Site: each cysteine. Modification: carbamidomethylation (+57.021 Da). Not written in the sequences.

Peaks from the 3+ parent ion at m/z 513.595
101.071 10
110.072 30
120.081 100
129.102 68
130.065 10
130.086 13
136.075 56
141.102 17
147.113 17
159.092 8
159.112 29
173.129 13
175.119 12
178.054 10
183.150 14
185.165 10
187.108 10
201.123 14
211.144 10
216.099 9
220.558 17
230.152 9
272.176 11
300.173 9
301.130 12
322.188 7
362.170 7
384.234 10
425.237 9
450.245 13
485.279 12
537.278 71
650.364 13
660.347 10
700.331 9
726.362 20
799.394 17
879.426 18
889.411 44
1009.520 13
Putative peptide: RLNEFGGDISQFR [secure]
Modifications: none; Molecular formula: C67H103N21O21; Matched intensity: 39%; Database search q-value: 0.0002
Peaks accounted for: 101.071: imm Q, 120.081: imm F, 175.119: y1, 322.188: y2, 384.234: b3, 450.245: y3, 537.278: y4, 650.364: y5, 660.347: b5, 879.426: y8, 889.411: b8

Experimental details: Enzyme used for proteolysis: trypsin. Run on Orbitrap Fusion. Fragments with a clear isotope pattern were recalculated as singly charged ions.